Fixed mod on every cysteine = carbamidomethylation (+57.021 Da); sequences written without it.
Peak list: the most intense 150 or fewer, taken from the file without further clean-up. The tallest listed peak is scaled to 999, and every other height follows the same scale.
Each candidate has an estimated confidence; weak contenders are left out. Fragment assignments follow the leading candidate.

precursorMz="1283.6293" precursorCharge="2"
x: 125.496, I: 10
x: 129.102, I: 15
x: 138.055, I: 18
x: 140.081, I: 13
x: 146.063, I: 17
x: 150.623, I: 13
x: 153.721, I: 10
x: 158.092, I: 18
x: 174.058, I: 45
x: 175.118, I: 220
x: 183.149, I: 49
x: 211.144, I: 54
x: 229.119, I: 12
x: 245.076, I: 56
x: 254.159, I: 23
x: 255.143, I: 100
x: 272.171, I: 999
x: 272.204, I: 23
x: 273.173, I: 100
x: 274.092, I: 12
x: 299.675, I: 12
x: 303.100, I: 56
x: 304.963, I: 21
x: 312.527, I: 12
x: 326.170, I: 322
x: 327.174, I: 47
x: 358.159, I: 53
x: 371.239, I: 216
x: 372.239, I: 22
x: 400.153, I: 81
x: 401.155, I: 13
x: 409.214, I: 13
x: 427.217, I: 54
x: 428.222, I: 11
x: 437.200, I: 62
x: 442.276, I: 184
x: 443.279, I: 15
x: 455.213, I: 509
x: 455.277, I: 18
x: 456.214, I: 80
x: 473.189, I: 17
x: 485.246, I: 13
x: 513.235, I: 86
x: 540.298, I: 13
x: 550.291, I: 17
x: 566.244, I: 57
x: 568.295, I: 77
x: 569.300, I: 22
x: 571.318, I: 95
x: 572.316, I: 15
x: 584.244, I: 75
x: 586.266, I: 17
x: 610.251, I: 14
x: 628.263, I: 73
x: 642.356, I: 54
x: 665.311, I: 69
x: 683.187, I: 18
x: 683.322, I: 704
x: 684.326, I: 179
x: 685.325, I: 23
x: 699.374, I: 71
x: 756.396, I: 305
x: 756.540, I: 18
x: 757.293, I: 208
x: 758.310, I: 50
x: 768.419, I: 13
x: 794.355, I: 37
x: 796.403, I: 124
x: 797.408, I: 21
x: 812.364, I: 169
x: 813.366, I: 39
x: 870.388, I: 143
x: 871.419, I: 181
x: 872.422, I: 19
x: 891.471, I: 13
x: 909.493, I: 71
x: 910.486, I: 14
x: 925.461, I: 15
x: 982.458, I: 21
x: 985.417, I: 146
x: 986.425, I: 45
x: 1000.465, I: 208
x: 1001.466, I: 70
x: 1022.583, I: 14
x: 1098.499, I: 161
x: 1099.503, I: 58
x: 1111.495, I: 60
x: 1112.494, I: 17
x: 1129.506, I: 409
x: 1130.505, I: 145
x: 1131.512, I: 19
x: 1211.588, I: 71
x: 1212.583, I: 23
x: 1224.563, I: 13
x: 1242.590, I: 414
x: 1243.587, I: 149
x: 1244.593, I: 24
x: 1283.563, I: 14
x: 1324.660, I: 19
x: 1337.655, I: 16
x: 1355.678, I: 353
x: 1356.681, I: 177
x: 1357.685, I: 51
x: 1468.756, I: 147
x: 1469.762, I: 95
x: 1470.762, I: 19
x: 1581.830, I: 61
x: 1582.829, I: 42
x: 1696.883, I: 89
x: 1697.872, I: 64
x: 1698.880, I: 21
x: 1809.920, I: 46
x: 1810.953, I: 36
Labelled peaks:
175.118,y1
272.171,y2
371.239,y3
442.276,y4
571.318,y5
642.356,y6
699.374,y7
756.396,y8
871.419,y9
1000.465,y10
1129.506,y11
1242.590,y12
1355.678,y13
1468.756,y14
1581.830,y15
1696.883,y16
174.058,b1
303.100,b2
400.153,b3
513.235,b4
628.263,b5
870.388,b7
985.417,b8
1098.499,b9
1211.588,b10
1324.660,b11
158.092,y1-NH3
254.159,y2-H2O
255.143,y2-NH3
982.458,y10-H2O
1111.495,y11-H2O
1337.655,y13-H2O
610.251,b5-H2O
146.063,a1
183.149,int PL-CO
211.144,int PL
229.119,int LD
245.076,int DE
326.170,int PLD
358.159,int LDE
455.213,int EPLD
473.189,int DELD
568.295,int PLDEL
683.322,int PLDELD
273.173,y2 isotope
327.174,int PLD isotope
372.239,y3 isotope
401.155,b3 isotope
443.279,y4 isotope
456.214,int EPLD isotope
569.300,int PLDEL isotope
572.316,y5 isotope
684.326,int PLDELD isotope
685.325,int PLDELD 2nd isotope
872.422,y9 isotope
986.425,b8 isotope
1001.466,y10 isotope
1099.503,b9 isotope
1112.494,y11-H2O isotope
1130.505,y11 isotope
1131.512,y11 2nd isotope
1212.583,b10 isotope
1243.587,y12 isotope
1244.593,y12 2nd isotope
1356.681,y13 isotope
1357.685,y13 2nd isotope
1469.762,y14 isotope
1470.762,y14 2nd isotope
1582.829,y15 isotope
Assignment: (ac)-MEPLDELDLLLLEEDGGAEAVPR (very strong)
Elemental formula: C111H180N26O41S | Monoisotopic mass: 2565.2520 Da | Precursor mass error: -3.1 ppm | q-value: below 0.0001 | Species: Mus musculus | Measured neutral mass: 2565.244 Da

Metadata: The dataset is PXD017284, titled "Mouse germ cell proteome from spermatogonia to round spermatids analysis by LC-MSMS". Species sampled: Mus musculus. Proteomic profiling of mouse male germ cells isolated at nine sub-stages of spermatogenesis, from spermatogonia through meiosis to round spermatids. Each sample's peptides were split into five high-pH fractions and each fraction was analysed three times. Recorded for this sample: material: male germ cells; fraction: fraction 1. Proteins were subjected to digestion with trypsin. MS2 spectra: HCD, acquired on Q Exactive HF.